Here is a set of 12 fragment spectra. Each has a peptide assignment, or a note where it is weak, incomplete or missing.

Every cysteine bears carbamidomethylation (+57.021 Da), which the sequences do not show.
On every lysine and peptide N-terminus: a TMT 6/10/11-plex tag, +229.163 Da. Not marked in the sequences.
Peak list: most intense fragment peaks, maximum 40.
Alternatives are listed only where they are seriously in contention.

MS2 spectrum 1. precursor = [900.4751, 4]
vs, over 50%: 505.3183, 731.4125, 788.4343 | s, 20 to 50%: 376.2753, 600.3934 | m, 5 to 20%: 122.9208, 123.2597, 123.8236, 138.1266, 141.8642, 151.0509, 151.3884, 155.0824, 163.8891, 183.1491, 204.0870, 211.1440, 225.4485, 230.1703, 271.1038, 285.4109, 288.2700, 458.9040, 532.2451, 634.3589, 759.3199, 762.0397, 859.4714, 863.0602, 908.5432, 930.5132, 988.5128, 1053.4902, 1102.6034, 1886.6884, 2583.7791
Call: LPS[Phospho]PLGNPALPLVSAVSNSSQGTTAAAGPEEK (toss-up, 55%); else LPSPLGNPALPLVS[Phospho]AVSNSSQGTTAAAGPEEK (long shot, 5%); else LPSPLGNPALPLVSAVS[Phospho]NSSQGTTAAAGPEEK (long shot, 5%); else LPSPLGNPALPLVSAVSNSS[Phospho]QGTTAAAGPEEK (long shot, 5%)
Assignments for the first candidate: internal GP (155.08), internal PL-CO (183.15), internal PL (211.14), intact tag (230.17), y1 (376.28), y2 (505.32), y3 (634.36), y4 (731.41), y5 (788.43), y6 (859.47), y7 (930.51), b7 (988.51), y9 (1102.60)

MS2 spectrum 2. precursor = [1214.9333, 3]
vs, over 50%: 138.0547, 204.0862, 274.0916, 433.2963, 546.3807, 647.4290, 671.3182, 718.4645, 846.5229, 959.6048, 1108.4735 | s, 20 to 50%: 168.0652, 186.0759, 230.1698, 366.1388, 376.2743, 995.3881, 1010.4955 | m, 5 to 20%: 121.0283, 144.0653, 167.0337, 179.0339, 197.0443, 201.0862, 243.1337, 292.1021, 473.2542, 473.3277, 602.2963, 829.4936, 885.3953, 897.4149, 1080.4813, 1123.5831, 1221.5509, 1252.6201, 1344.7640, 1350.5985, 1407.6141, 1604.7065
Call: ENES[Phospho]PEILEGSQFVETAEEQQLQATLGK (near certain, 99%)
Chemical formula: C148[13C]8H251N36[15N]2O59P
Calculated mass: 3641.7755 Da
Share of listed intensity explained: 64%
Order taken from the database: E1-N2, S4-E6, S11-E18, E19-Q21
Assignments: internal AE (201.09), intact tag (230.17), internal EI (243.13), y1 (376.27), y2 (433.30), b2 (473.25), y3 (546.38), b3 (602.30), y4 (647.43), b4-H3PO4 (671.32), y5 (718.46), y6-NH3 (829.49), y6 (846.52), b6-H3PO4 (897.41), y7 (959.60), b6 (995.39), b7-H3PO4 (1010.50), a7 (1080.48), b7 (1108.47), b8-H3PO4 (1123.58), b8 (1221.55), b9-H3PO4 (1252.62), y10 (1344.76), b9 (1350.60), b10 (1407.61), b12-H2O (1604.71)

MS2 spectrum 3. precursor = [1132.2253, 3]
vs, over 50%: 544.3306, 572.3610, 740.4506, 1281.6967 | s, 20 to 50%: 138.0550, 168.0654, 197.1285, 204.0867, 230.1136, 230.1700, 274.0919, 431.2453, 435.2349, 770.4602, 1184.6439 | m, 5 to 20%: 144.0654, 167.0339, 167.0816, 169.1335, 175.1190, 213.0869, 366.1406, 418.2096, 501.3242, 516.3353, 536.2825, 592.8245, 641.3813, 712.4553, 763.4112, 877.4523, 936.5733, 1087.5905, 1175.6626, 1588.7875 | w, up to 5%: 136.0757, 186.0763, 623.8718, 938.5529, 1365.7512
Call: NSLPVPVLETYNTCDT[Phospho]PPPLNNLTPYR (toss-up, 45%); else NSLPVPVLET[Phospho]YNTCDTPPPLNNLTPYR (long shot, 25%); else NSLPVPVLETY[Phospho]NTCDTPPPLNNLTPYR (long shot, 20%); else NSLPVPVLETYNT[Phospho]CDTPPPLNNLTPYR (long shot, 5%)
Assignments for the first candidate: imm(Y) (136.08), internal PV-CO (169.13), y1 (175.12), internal PV (197.13), intact tag (230.17), y3-NH3 (418.21), b2 (431.25), y3 (435.23), a3 (516.34), y4 (536.28), b3 (544.33), y10^2+ (592.82), b4 (641.38), a5 (712.46), b5 (740.45), y6 (763.41), y7 (877.45), b7 (936.57), y9 (1087.59), y10 (1184.64), y11 (1281.70)

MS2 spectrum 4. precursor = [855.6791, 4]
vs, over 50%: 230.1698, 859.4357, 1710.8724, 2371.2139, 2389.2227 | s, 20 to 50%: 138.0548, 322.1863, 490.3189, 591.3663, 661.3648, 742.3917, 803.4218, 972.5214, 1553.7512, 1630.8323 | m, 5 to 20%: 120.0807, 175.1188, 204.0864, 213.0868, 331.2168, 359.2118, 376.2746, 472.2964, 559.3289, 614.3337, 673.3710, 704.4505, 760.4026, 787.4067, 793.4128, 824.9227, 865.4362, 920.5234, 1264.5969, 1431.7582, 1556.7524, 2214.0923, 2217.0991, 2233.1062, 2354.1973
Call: TPGESSAISM[Oxidation]GIVSVSS[Phospho]PDVSSVSELTNK (toss-up, 45%); else TPGESSAISM[Oxidation]GIVSVSSPDVS[Phospho]SVSELTNK (long shot, 10%); else TPGESSAISM[Oxidation]GIVSVSSPDVSS[Phospho]VSELTNK (long shot, 10%); else TPGESSAIS[Phospho]M[Oxidation]GIVSVSSPDVSSVSELTNK (long shot, 10%)
Assignments for the first candidate: intact tag (230.17), b1 (331.22), y1 (376.27), y2 (490.32), y3 (591.37), b4 (614.33), y4 (704.45), b7 (859.44), y6 (920.52), b8 (972.52), y19 (2214.09)

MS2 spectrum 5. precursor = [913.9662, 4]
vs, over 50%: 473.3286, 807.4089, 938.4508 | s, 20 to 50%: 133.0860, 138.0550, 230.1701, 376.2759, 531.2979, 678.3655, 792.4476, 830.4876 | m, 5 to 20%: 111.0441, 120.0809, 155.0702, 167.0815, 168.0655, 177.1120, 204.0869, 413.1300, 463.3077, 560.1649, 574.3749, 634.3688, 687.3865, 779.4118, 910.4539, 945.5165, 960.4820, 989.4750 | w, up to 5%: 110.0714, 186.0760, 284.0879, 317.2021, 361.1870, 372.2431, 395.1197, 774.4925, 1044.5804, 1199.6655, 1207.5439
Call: SVDFEMPPPS[Phospho]PPLNLHELSGPAEGASLTPK (likely, 70%); else SVDFEMPPPSPPLNLHELS[Phospho]GPAEGASLTPK (long shot, 15%)
Assignments for the first candidate: imm(H) (110.07), imm(F) (120.08), intact tag (230.17), b1 (317.20), y1 (376.28), y2 (473.33), b3 (531.30), y3 (574.37), b4 (678.37), y5 (774.49), a5 (779.41), b5 (807.41), a6 (910.45), b6 (938.45)

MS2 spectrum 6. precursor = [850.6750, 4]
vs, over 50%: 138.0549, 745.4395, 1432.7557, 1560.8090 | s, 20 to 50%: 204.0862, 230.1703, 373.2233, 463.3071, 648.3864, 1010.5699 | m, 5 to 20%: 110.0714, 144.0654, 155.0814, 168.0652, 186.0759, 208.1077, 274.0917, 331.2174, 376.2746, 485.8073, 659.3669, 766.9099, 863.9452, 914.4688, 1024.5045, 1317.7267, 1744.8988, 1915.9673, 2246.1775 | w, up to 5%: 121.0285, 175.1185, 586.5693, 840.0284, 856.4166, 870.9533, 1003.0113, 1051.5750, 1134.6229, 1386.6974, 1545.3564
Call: TEIKEEEDQPS[Phospho]TSATQSSPAPGQSK (toss-up, 55%); else TEIKEEEDQPSTSATQSS[Phospho]PAPGQSK (long shot, 15%); else TEIKEEEDQPST[Phospho]SATQSSPAPGQSK (long shot, 10%)
Assignments for the first candidate: internal PG (155.08), intact tag (230.17), b1 (331.22), y5^2+ (373.22), y1 (376.27), y2 (463.31), y4 (648.39), b7^2+ (659.37), y5 (745.44), b11-H3PO4^2+ (863.95), b12-H3PO4^2+ (914.47), b7 (1317.73), b8 (1432.76), b9 (1560.81)

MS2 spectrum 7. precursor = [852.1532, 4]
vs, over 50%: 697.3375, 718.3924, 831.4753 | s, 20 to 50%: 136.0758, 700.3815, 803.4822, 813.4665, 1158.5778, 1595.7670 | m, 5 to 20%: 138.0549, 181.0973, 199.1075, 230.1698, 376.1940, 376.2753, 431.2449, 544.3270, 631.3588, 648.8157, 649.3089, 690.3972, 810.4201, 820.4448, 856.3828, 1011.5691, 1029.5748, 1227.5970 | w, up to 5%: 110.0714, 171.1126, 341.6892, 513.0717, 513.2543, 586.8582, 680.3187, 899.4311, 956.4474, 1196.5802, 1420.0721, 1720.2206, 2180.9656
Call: NSLSSLPTYSTGGAEPTTSS[Phospho]PGGHLPSHGSGR (very likely, 85%)
Chemical formula: C137[13C]4H223N41[15N]O54P
Calculated mass: 3404.5837 Da
Share of listed intensity explained: 86%
Order taken from the database: N1-S2, P7-T8, Y9-E15, P16-S20, P21-H24, P26-S27, G29-R32
Assignments: imm(H) (110.07), imm(Y) (136.08), internal PT-CO (171.11), internal PT-H2O (181.10), internal PT (199.11), intact tag (230.17), y4 (376.19), b2 (431.24), y5 (513.25), b3 (544.33), b4 (631.36), y7-NH3 (680.32), a5 (690.40), y7 (697.34), b5-H2O (700.38), b5 (718.39), a6 (803.48), y8 (810.42), b6-H2O (813.47), b6 (831.48), y17^2+ (856.38), b8-H2O (1011.57), b8 (1029.57), y12 (1158.58), y13-H3PO4 (1227.60)

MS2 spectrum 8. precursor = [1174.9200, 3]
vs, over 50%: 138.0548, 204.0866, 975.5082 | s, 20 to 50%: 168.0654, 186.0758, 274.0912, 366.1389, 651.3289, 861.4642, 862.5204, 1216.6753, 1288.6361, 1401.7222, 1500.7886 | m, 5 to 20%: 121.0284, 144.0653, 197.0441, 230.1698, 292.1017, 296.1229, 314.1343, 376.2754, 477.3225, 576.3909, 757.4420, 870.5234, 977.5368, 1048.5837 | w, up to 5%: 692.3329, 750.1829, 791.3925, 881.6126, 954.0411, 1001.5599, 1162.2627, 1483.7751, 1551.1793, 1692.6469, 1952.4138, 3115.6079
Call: NYGSPINPSEIVPETNPTS[Phospho]PAADGTQVTK (very likely, 85%); else NYGSPINPSEIVPETNPT[Phospho]SPAADGTQVTK (long shot, 10%)
Chemical formula: C144[13C]8H243N36[15N]2O55P
Calculated mass: 3521.7333 Da
Share of listed intensity explained: 52%
Order taken from the database: N1-S4, P5-I6, P8-E10, P13-N16, P17-T18, P20-A21, G24-Q26
Assignments for the first candidate: intact tag (230.17), internal PSE-H2O (296.12), internal PSE (314.13), y1 (376.28), y2 (477.32), y3 (576.39), b4 (651.33), y11^2+ (692.33), y13^2+ (791.39), b6 (861.46), y6 (862.52), b7 (975.51), y7 (977.54), y8 (1048.58), y10 (1216.68), b10 (1288.64), b11 (1401.72), b12 (1500.79)

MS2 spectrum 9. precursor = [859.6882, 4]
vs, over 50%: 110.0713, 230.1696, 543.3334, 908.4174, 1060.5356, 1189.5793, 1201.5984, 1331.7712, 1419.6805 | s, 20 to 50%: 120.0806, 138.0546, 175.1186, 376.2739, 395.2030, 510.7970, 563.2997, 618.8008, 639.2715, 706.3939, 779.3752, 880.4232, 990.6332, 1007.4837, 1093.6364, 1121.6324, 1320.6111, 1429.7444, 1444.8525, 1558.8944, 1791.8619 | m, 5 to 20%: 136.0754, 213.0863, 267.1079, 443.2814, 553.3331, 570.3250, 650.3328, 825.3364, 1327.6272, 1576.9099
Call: SKS[Phospho]YNTPLLNPVQEHEAEGAAAGGTSIR (toss-up, 60%); else S[Phospho]KSYNTPLLNPVQEHEAEGAAAGGTSIR (long shot, 25%)
Assignments for the first candidate: imm(H) (110.07), imm(Y) (136.08), y1 (175.12), intact tag (230.17), b5-H3PO4^2+ (510.80), b7-NH3^2+ (650.33), y12 (1060.54), b6-H3PO4 (1121.63), y13 (1189.58), b6-H2O (1201.60), b8-H3PO4 (1331.77), b8 (1429.74), b9-H3PO4 (1444.85), b10-H3PO4 (1558.89)

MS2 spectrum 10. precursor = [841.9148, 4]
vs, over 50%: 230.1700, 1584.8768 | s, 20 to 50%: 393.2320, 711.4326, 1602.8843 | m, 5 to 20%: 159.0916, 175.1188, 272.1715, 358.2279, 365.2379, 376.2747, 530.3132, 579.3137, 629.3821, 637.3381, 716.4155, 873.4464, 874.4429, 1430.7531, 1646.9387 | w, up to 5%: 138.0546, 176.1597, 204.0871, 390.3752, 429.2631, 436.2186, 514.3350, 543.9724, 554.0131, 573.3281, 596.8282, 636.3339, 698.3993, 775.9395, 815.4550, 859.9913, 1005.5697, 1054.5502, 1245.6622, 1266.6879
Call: QATVSWDSGGSDEAPPKPSRPGYPS[Phospho]PR (likely, 75%); else QATVSWDSGGSDEAPPKPS[Phospho]RPGYPSPR (long shot, 5%)
Assignments for the first candidate: imm(W) (159.09), y1 (175.12), intact tag (230.17), y2 (272.17), b1 (358.23), b2 (429.26), b3 (530.31), b4 (629.38), b5-H2O (698.40), b5 (716.42), y13-H3PO4 (1646.94)

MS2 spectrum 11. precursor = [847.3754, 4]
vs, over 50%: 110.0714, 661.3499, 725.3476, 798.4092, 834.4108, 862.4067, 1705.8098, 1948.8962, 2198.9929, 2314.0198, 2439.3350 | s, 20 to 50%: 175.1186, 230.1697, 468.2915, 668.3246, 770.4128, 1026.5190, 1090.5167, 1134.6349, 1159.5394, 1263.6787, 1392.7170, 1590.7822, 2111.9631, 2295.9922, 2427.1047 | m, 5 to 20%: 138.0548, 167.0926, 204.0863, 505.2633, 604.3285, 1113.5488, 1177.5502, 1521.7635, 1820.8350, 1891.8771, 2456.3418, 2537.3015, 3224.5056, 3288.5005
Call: GM[Oxidation]AYGHIDSYGADDS[Phospho]EEEGAGPVERPPVR (near certain, 99%)
Chemical formula: C137[13C]4H214N38[15N]O54PS
Calculated mass: 3385.4761 Da
Share of listed intensity explained: 82%
Order taken from the database: G1-A3, I7-D8, Y10-S15, G19-R25, P26-V28
Assignments: imm(H) (110.07), y1 (175.12), intact tag (230.17), y4 (468.29), b3 (505.26), b4-CH4SO (604.33), b5-CH4SO (661.35), b4 (668.32), b5 (725.35), b6-CH4SO (798.41), a6 (834.41), b6 (862.41), b8-CH4SO (1026.52), b8 (1090.52), b9-CH4SO (1113.55), y11 (1134.63), b9-H2O (1159.54), b9 (1177.55), y12 (1263.68), y13 (1392.72), y14 (1521.76), y15-H3PO4 (1590.78), y16-H3PO4 (1705.81), y17-H3PO4 (1820.84), y18-H3PO4 (1891.88), y19-H3PO4 (1948.90), y20-H3PO4 (2111.96), y21-H3PO4 (2198.99), y22-H3PO4 (2314.02), y23-H3PO4 (2427.10)

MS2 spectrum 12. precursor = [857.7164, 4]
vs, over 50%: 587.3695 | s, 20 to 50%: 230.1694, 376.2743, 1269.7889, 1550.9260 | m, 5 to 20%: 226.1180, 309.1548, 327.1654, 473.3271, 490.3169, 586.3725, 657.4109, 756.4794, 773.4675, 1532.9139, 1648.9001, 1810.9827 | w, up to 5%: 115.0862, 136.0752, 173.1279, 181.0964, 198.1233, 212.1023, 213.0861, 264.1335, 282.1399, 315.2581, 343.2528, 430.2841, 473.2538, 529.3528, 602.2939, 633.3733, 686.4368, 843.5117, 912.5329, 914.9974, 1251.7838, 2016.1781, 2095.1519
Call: LSVGAVSS[Phospho]KPTT[Phospho]PTIATPQTVSVPNK (toss-up, 40%); else LSVGAVSS[Phospho]KPTTPTIAT[Phospho]PQTVSVPNK (long shot, 15%); else LSVGAVSS[Phospho]KPT[Phospho]TPTIATPQTVSVPNK (long shot, 10%); else LSVGAVSSKPT[Phospho]T[Phospho]PTIATPQTVSVPNK (long shot, 5%)
Assignments for the first candidate: internal PQ-CO (198.12), internal PN (212.10), internal PQ (226.12), intact tag (230.17), internal TPQ-H2O (309.15), a1 (315.26), internal TPQ (327.17), b1 (343.25), y1 (376.27), b2 (430.28), y2 (490.32), b3 (529.35), b4 (586.37), y3 (587.37), b5 (657.41), y4 (686.44), b6 (756.48), y5 (773.47), b7 (843.51), b8-H3PO4 (912.53), b9-H3PO4 (1269.79), b12-H3PO4 (1648.90)

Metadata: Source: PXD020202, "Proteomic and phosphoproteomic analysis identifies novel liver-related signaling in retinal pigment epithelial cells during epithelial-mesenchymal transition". The specimen is from Homo sapiens. The protein sample was treated with trypsin for digestion. Run on Q Exactive. Where isotope peaks gave a fragment's charge, it was converted to its singly charged m/z.